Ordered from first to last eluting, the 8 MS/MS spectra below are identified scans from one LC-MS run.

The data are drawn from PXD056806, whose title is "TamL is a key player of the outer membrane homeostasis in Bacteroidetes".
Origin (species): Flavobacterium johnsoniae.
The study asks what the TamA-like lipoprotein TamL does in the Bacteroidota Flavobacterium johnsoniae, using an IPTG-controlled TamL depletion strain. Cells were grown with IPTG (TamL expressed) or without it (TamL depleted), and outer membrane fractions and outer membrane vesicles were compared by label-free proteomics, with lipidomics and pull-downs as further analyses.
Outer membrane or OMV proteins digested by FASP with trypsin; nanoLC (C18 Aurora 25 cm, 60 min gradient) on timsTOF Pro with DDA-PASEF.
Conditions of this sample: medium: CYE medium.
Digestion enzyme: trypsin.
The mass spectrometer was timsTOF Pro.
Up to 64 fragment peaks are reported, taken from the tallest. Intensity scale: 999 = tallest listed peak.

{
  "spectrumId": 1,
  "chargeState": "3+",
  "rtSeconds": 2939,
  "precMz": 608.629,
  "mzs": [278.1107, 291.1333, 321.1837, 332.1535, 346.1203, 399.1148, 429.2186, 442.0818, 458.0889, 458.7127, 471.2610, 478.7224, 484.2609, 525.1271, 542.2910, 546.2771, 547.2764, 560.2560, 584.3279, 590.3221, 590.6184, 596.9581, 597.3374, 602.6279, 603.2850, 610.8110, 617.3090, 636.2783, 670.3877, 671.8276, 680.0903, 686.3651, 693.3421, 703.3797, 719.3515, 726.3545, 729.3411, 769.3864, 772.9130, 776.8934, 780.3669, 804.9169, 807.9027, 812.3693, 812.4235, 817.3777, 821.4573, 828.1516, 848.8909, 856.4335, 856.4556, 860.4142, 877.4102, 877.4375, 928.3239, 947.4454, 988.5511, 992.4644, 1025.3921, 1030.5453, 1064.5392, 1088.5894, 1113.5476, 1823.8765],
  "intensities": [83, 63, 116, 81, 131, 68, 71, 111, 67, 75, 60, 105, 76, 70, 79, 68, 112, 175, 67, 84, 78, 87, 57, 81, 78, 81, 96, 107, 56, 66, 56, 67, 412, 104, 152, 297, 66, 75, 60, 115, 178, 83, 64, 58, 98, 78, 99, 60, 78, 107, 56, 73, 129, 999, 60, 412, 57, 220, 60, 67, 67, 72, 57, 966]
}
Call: KC(cam)VLTTEDPSFFSHR
Estimated confidence: 0.90
Bond coverage: 6 of 14 | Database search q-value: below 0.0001 | From protein: Transglycosylase (SAMN05444388_10821, A0A1M5R6H7) | Protein's organism: Flavobacterium johnsoniae | Residues whose order the peaks leave open: K1-T6, F12-R15
Assignments: 484.2609 -> b4-NH3 | 546.2771 -> y4 | 584.3279 -> b5-H2O | 602.6279 -> p-H2O^3 | 686.3651 -> b6-NH3 | 693.3421 -> y5 | 703.3797 -> b6 | 780.3669 -> y6 | 860.4142 -> y7-NH3 | 877.4375 -> y7 | 947.4454 -> b8 | 992.4644 -> y8 | 1823.8765 -> p

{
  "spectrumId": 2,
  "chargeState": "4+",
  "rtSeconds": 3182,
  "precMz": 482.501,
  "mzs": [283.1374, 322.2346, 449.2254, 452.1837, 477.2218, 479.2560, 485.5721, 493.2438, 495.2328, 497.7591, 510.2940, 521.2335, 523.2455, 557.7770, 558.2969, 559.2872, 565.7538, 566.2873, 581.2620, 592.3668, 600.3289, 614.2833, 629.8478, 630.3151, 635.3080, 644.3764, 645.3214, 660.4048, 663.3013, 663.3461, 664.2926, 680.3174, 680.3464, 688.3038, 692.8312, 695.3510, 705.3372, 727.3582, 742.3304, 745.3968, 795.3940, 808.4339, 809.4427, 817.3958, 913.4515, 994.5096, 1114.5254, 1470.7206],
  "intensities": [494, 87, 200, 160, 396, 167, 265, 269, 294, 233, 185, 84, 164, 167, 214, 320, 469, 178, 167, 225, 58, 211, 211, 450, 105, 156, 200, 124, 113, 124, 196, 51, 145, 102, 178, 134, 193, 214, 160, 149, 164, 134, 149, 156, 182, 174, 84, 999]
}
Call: LETIPNAGHWLHAENPK
Estimated confidence: 0.90
Bond coverage: 7 of 16 | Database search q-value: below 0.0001 | Residues whose order the peaks leave open: L1-I4, P5-N6, A7-G8, A13-K17
Assignments: 283.1374 -> internal-PNA | 477.2218 -> internal-PNAGH | 497.7591 -> y8^2 | 557.7770 -> y9-NH3^2 | 558.2969 -> y5 | 566.2873 -> y9^2 | 630.3151 -> y11^2 | 663.3013 -> internal-PNAGHW | 695.3510 -> y6 | 727.3582 -> y13-NH3^2 | 808.4339 -> y7 | 994.5096 -> y8 | 1114.5254 -> y9-NH3 | 1470.7206 -> y13

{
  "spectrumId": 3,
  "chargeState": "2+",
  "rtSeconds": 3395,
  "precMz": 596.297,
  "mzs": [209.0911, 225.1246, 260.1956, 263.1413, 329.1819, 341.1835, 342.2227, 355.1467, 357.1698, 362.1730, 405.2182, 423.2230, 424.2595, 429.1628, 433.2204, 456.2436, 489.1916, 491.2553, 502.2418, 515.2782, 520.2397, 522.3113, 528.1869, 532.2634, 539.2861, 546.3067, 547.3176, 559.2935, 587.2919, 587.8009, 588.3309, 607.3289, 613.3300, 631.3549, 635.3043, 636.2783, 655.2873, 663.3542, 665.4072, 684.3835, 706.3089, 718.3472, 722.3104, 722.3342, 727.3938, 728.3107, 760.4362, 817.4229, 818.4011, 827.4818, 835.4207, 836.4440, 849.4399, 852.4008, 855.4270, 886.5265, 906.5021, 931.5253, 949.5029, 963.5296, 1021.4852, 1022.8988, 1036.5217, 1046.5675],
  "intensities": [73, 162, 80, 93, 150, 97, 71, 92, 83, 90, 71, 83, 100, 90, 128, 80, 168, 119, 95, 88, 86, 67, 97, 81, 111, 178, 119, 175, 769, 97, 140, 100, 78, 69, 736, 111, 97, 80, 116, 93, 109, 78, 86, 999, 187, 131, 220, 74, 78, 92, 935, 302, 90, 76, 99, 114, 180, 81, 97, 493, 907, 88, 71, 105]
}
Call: GLGEISPDEFK
Estimated confidence: 0.99
Bond coverage: 5 of 10 | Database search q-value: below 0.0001 | Residues whose order the peaks leave open: G1-L2, G3-E4, P7-D8, E9-K11
Assignments: 405.2182 -> y3-H2O | 423.2230 -> y3 | 429.1628 -> internal-SPDE | 502.2418 -> y9-H2O^2 | 520.2397 -> y4-H2O | 539.2861 -> b6-H2O | 587.2919 -> p-H2O^2 | 635.3043 -> y5 | 722.3342 -> y6 | 818.4011 -> y7-NH3 | 835.4207 -> y7 | 1021.4852 -> y9

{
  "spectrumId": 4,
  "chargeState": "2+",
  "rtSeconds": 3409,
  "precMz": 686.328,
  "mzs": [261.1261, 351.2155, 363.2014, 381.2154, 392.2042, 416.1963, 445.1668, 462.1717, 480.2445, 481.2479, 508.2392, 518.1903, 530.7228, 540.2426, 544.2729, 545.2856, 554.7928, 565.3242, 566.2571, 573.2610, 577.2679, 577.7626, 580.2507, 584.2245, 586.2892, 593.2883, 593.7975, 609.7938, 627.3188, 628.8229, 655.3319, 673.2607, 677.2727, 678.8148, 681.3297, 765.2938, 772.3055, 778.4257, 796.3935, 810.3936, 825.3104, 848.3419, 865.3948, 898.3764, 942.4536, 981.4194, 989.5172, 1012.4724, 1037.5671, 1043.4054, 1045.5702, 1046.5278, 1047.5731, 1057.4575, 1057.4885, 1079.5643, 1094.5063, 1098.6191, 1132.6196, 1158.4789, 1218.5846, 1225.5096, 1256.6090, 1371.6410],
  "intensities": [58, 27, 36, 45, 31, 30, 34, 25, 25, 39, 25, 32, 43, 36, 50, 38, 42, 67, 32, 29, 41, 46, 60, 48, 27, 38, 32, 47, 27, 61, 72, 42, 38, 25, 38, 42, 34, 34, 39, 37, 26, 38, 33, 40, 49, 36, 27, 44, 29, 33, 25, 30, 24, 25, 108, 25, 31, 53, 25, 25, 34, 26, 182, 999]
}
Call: DAKDFDDALSFK
Estimated confidence: 0.99
Bond coverage: 7 of 11 | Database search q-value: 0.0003 | From protein: Ribonuclease R (rnr, A0A1M5HMR3) | Protein's organism: Flavobacterium johnsoniae | Residues whose order the peaks leave open: A8-L9, S10-K12
Assignments: 363.2014 -> y3-H2O | 381.2154 -> y3 | 530.7228 -> b10-H2O^2 | 565.3242 -> y5 | 577.2679 -> b5 | 593.2883 -> y10^2 | 628.8229 -> y11^2 | 942.4536 -> y8 | 1057.4885 -> y9 | 1256.6090 -> y11 | 1371.6410 -> p

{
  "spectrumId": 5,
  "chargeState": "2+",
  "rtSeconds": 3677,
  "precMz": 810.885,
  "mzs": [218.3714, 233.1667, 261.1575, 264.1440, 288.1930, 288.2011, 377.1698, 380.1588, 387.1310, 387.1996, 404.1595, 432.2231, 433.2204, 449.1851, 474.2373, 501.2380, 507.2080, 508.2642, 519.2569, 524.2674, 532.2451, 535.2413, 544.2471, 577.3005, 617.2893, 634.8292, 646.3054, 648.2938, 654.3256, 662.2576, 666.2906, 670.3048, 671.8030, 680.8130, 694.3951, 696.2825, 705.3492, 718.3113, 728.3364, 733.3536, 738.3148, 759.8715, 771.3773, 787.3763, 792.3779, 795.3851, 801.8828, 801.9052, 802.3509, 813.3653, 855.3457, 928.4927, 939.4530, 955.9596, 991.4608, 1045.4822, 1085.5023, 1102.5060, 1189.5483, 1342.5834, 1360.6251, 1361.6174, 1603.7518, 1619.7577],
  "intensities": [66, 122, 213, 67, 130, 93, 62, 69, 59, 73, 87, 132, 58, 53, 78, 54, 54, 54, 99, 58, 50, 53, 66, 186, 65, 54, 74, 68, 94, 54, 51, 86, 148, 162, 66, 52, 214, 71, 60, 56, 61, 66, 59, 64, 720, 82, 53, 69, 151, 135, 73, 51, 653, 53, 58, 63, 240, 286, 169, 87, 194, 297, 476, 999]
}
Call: FLGNSYFSQSSDLR
Estimated confidence: 0.99
Bond coverage: 8 of 13 | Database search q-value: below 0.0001 | From protein: Calcineurin-like phosphoesterase (SAMN05444388_102505, A0A1M5JGP1) | Protein's organism: Flavobacterium johnsoniae | Residues whose order the peaks leave open: F1-L2, G3-N4, S10-D12, L13-R14
Assignments: 233.1667 -> a2 | 261.1575 -> b2 | 288.2011 -> y2 | 432.2231 -> b4 | 501.2380 -> b5-H2O | 519.2569 -> b5 | 577.3005 -> y5 | 671.8030 -> y12-H2O^2 | 680.8130 -> y12^2 | 705.3492 -> y6 | 728.3364 -> y13-H2O^2 | 792.3779 -> y7 | 801.8828 -> p-H2O^2 | 939.4530 -> y8 | 1085.5023 -> y9-NH3 | 1102.5060 -> y9 | 1189.5483 -> y10 | 1342.5834 -> y12-H2O | 1360.6251 -> y12 | 1361.6174 -> y12 M+1

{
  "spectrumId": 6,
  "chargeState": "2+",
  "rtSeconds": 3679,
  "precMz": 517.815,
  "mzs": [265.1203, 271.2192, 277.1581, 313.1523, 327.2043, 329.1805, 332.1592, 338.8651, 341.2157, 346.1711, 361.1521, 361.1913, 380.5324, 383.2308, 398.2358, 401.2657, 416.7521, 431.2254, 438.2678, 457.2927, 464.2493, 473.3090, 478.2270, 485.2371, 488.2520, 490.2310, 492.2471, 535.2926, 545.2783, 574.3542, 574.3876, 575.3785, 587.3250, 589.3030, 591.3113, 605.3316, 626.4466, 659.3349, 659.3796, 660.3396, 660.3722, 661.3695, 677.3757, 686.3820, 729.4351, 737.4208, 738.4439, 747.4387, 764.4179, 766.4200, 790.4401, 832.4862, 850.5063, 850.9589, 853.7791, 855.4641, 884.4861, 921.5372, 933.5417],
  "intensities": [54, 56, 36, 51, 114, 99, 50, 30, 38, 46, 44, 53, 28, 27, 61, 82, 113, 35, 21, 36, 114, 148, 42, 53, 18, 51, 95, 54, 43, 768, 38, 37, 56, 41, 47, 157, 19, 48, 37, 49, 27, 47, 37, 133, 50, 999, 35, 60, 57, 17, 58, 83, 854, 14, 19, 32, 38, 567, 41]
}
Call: LALYTNLVK
Estimated confidence: 0.99
Bond coverage: 5 of 8 | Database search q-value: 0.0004 | Residues whose order the peaks leave open: N6-K9
Assignments: 265.1203 -> internal-YT | 327.2043 -> internal-NLV | 329.1805 -> internal-TNL | 416.7521 -> y7-H2O^2 | 473.3090 -> y4 | 492.2471 -> internal-LYTN | 574.3542 -> y5 | 659.3349 -> b6-NH3 | 737.4208 -> y6 | 832.4862 -> y7-H2O | 850.5063 -> y7 | 921.5372 -> y8

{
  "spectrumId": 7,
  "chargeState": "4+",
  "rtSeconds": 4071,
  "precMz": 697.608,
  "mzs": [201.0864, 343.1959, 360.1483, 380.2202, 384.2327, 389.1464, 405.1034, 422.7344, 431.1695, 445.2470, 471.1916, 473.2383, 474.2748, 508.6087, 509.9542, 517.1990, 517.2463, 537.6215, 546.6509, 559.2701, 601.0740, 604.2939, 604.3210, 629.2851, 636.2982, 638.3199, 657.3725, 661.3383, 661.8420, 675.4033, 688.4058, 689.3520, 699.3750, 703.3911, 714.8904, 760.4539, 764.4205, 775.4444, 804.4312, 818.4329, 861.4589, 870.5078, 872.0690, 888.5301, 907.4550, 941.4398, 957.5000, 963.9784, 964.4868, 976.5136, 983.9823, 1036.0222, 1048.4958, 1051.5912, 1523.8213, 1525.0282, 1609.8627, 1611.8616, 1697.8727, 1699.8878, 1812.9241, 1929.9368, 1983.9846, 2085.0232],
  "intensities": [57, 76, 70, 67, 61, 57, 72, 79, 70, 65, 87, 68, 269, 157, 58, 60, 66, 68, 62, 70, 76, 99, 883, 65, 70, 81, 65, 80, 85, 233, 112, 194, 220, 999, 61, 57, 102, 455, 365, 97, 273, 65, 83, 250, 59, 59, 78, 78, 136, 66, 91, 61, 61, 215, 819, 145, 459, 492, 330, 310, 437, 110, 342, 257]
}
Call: IRGGYGVTGNDSSPDFLYLSTIGNKR
Estimated confidence: 0.99
Bond coverage: 14 of 25 | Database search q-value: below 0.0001 | From protein: TonB-linked outer membrane protein, SusC/RagA family (SAMN05444388_101374, A0A1M5GE35) | Protein's organism: Flavobacterium johnsoniae | Residues whose order the peaks leave open: I1-G4, Y5-G6, P14-L17, T21-I22, G23-R26
Assignments: 343.1959 -> b7-H2O^2 | 384.2327 -> b4 | 473.2383 -> internal-PDFL | 474.2748 -> y4 | 508.6087 -> y13^3 | 537.6215 -> y14^3 | 604.3210 -> b6 | 636.2982 -> internal-PDFLY | 688.4058 -> y6 | 703.3911 -> b7 | 775.4444 -> y7 | 804.4312 -> b8 | 861.4589 -> b9 | 870.5078 -> y8-H2O | 888.5301 -> y8 | 941.4398 -> b18-H2O^2 | 957.5000 -> b10-H2O | 963.9784 -> y17^2 | 964.4868 -> y17^2 M+1 | 983.9823 -> y18-NH3^2 | 1051.5912 -> y9 | 1523.8213 -> y13 | 1697.8727 -> y15 | 1812.9241 -> y16 | 1983.9846 -> y18 | 2085.0232 -> y19

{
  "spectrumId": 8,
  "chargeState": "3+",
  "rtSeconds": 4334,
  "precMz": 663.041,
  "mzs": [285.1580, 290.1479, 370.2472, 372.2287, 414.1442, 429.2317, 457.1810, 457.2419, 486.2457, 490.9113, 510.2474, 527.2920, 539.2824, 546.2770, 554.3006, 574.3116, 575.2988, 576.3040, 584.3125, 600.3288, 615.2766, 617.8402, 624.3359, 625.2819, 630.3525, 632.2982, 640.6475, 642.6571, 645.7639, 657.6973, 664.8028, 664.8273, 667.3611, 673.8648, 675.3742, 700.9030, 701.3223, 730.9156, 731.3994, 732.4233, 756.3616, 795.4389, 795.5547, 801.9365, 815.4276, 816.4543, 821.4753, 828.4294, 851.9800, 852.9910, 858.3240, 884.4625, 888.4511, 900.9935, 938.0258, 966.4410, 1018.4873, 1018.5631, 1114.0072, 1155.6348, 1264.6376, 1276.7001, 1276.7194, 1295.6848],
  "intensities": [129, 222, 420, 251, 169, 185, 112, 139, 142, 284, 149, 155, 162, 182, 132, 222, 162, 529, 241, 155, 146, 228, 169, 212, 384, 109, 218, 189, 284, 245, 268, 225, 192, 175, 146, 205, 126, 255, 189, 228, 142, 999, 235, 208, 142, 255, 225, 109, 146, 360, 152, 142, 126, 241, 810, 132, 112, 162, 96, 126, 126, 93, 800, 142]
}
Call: LGNIEALPTKEEVSIFVK
Estimated confidence: 0.90
Bond coverage: 6 of 17 | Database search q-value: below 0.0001 | From protein: Flavin reductase (BKM63_08955, A0A1J7BWF6) | Protein's organism: Flavobacterium johnsoniae | Residues whose order the peaks leave open: L1-N3, A6-L7, P8-E11, V13-K18
Assignments: 285.1580 -> b3 | 429.2317 -> internal-EVSI | 510.2474 -> b5-NH3 | 527.2920 -> b5 | 630.3525 -> y11-NH3^2 | 730.9156 -> y13^2 | 795.4389 -> y14^2 | 821.4753 -> y7 | 851.9800 -> y15^2 | 1276.7194 -> y11 | 1295.6848 -> b12